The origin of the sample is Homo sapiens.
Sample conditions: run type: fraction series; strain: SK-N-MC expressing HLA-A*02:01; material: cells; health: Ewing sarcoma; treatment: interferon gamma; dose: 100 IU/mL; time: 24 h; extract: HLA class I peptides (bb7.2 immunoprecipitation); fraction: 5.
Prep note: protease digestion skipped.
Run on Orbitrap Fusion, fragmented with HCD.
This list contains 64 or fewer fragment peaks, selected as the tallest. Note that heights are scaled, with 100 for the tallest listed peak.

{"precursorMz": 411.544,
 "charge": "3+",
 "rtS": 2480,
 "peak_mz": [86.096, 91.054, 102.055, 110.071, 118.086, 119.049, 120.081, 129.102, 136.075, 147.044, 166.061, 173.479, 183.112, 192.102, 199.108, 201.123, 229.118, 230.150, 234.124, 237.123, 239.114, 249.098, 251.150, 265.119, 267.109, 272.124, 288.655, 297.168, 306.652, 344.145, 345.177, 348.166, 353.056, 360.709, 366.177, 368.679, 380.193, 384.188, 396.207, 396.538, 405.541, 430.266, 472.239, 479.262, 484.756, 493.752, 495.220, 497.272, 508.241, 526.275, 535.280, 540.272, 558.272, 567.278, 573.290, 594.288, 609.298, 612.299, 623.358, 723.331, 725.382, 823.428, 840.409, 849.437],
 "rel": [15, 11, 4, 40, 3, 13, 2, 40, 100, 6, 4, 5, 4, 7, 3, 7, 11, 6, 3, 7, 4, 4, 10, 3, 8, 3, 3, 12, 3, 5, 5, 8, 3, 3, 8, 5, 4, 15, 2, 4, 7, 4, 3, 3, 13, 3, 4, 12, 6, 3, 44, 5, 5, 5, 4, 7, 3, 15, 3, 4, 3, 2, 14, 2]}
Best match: YTKDIDIHEV (99%)
Matched intensity: 70%
Bond coverage: 9 of 9
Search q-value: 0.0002
From protein: Heterogeneous nuclear ribonucleoprotein U (HNRNPU, Q00839)
Protein positions: 350-359
Protein's organism: Homo sapiens
Precursor neutral mass: 1231.610 Da
Order not fixed by the main ion series: none
Identified fragments:
118.086: y1
384.188: y3
497.272: y4
612.299: y5
306.652: y5++
725.382: y6
840.409: y7
484.756: y8++
535.280: y9++
265.119: b2
508.241: b4
368.679: b6++
849.437: b7
493.752: b8++
558.272: b9++
229.118: y2-H2O
366.177: y3-H2O
479.262: y4-H2O
594.288: y5-H2O
526.275: y9-H2O++
237.123: a2
405.541: precursor-H2O+++
230.150: internal-TK
239.114: internal-HE-CO
249.098: internal-HE-H2O
251.150: internal-IH
267.109: internal-HE
344.145: internal-DID
345.177: internal-TKD
380.193: internal-IHE
472.239: internal-KDID
495.220: internal-DIHE
86.096: Imm-L/I
102.055: Imm-E
110.071: Imm-H
136.075: Imm-Y